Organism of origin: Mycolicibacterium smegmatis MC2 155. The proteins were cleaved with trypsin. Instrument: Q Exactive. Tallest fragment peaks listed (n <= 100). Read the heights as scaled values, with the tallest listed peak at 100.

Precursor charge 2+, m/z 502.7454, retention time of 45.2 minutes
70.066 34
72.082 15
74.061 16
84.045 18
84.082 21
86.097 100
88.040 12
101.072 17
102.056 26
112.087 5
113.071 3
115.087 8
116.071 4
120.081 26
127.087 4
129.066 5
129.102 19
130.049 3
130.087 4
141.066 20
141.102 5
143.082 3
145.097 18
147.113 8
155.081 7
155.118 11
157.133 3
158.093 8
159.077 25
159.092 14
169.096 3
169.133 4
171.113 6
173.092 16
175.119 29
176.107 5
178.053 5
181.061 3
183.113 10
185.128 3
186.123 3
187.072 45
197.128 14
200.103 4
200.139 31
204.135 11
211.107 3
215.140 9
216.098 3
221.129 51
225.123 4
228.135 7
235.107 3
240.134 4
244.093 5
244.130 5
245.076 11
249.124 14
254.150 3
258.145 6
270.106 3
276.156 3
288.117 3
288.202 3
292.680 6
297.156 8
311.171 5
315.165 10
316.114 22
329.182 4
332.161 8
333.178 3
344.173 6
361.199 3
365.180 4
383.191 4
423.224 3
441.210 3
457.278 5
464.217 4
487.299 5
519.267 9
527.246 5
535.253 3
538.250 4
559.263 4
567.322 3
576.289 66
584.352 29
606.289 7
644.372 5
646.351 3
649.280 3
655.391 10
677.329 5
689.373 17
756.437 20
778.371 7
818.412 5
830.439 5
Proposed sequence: ADEIGGTWR (confident)
PTMs: none
Molecular formula: C43H65N13O15
Monoisotopic mass: 1003.4723 Da
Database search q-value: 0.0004
Precursor neutral mass: 1003.476 Da
Fragment annotation: {"T immonium": 74.06, "E-H2O immonium": 84.05, "L/I immonium": 86.10, "D immonium": 88.04, "E immonium": 102.06, "R-NH3 immonium": 112.09, "y1-NH3": 158.09, "a2": 159.08, "W immonium": 159.09, "y1": 175.12, "b2": 187.07, "internal GGT": 216.10, "a3": 288.12, "b3": 316.11, "y2-NH3": 344.17, "y2": 361.20, "y4": 519.27, "y5-NH3": 559.26, "y5": 576.29, "y6": 689.37, "y7": 818.41}
Looks chimeric with: NLTAAAMEGK, 2+, precursor 503.26. Ions: y1 147.11, y2 204.14, b2 228.14, b3 329.18, y3 333.18, y4 464.22, y5 535.25, y6 606.29, y7 677.33, y8 778.37